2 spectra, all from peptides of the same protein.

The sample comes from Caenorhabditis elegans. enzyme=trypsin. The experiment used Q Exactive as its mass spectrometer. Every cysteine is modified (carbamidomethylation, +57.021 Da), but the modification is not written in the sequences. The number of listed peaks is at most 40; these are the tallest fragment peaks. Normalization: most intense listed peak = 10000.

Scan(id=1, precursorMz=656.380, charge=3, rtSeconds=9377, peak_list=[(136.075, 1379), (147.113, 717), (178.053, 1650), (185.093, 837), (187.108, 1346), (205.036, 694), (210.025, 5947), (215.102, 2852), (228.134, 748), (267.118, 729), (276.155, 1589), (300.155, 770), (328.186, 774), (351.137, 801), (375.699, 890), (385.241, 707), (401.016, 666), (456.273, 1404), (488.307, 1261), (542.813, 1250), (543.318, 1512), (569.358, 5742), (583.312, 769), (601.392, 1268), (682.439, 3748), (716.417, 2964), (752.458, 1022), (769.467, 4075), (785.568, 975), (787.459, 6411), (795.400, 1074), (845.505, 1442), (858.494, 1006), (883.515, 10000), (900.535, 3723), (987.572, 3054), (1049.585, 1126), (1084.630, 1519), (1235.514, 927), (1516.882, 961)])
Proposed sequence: RWLLLSNPSLADLIVEK [high]
Fragment matches: y(1) +K (147.11), y(2) +E (276.16), y(4) +IV (488.31), y(5) +L (601.39), y(6) +D (716.42), y(7) +A (787.46), y(8) +L (900.54), y(9) +S (987.57), y(10) +P (1084.63), y(10)^2 (542.81), b(3) +RWL (456.27), b(4) +L (569.36), b(5) +L (682.44), b(6) +S (769.47), b(6)^2 (385.24), b(7) +N (883.52), b(9)-18 (1049.59), int(PS) (185.09), int(LAD) (300.16), y(10)^2+i (543.32)

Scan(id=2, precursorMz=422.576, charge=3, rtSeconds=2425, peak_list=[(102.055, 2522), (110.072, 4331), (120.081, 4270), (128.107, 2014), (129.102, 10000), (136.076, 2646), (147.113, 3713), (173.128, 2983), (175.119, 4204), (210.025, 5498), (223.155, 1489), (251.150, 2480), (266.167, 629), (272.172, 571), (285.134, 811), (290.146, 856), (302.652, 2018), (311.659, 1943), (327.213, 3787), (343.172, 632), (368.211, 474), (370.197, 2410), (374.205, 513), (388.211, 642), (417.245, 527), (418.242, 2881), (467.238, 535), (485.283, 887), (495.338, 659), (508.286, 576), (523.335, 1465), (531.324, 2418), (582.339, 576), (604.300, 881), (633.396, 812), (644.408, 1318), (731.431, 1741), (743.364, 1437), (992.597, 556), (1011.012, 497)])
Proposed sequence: HLHFSIIKDR [high]
Fragment matches: y(1) +R (175.12), y(2) +D (290.15), y(3) +K (418.24), y(4) +I (531.32), y(4)^2 (266.17), y(5) +I (644.41), y(6) +S (731.43), y(8)^2 +HF (508.29), b(2) +HL (251.15), b(3) +H (388.21), b(5)^2 +FS (311.66), b(3)-18 (370.20), b(5)-18 (604.30), b(5)-18^2 (302.65), a(2) (223.16), int(HF) (285.13), imm(H) (110.07), imm(F) (120.08)

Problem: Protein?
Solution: Alpha-1,4 glucan phosphorylase (pygl-1, Q9N5U1).

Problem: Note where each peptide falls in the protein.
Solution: HLHFSIIKDR (69-78), RWLLLSNPSLADLIVEK (528-544).

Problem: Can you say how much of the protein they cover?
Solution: The peptides cover 27 of the 882 residues, i.e. 3%.